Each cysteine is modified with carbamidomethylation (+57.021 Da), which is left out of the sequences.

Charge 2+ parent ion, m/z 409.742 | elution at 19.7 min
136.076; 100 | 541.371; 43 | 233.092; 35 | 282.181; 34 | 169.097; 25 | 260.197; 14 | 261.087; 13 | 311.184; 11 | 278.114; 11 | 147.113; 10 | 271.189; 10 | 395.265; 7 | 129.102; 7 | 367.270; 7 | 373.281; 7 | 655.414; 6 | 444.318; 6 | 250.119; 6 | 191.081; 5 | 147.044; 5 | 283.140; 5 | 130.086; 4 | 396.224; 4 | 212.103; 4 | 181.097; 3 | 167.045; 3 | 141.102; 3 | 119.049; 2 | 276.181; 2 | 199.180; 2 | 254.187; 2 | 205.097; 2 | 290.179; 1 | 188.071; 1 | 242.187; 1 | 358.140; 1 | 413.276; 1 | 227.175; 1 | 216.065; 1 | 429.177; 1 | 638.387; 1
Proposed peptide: YNPAIIK
ID confidence: 0.99
Modifications: none
Calculated mass: 817.4698 Da
Share of listed intensity explained: 80%
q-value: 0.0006
Fragment assignments:
136.076; 100 (Imm-Y) | 541.371; 43 (y5) | 233.092; 35 (?) | 282.181; 34 (int. PAI) | 169.097; 25 (int. PA) | 260.197; 14 (y2) | 261.087; 13 (b2-17) | 311.184; 11 (?) | 278.114; 11 (b2) | 147.113; 10 (y1) | 271.189; 10 (y5^2) | 395.265; 7 (int. PAII) | 129.102; 7 (y1-18) | 367.270; 7 (?) | 373.281; 7 (y3) | 655.414; 6 (y6) | 444.318; 6 (y4) | 250.119; 6 (a2) | 191.081; 5 (?) | 147.044; 5 (?) | 283.140; 5 (int. NPA) | 130.086; 4 (y1-17) | 396.224; 4 (int. NPAI) | 212.103; 4 (int. NP) | 181.097; 3 (?) | 167.045; 3 (?) | 141.102; 3 (int. PA-28) | 119.049; 2 (?) | 276.181; 2 (?) | 199.180; 2 (int. II-28) | 254.187; 2 (?) | 205.097; 2 (?) | 290.179; 1 (?) | 188.071; 1 (?) | 242.187; 1 (y2-18) | 358.140; 1 (b3-17) | 413.276; 1 (?) | 227.175; 1 (int. II) | 216.065; 1 (?) | 429.177; 1 (b4-17) | 638.387; 1 (y6-17)

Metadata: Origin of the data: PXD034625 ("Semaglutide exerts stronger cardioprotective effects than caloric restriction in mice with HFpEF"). This one is from Mus musculus. Sample conditions: material: blood plasma. The proteins underwent trypsin digestion. Fragmentation: HCD.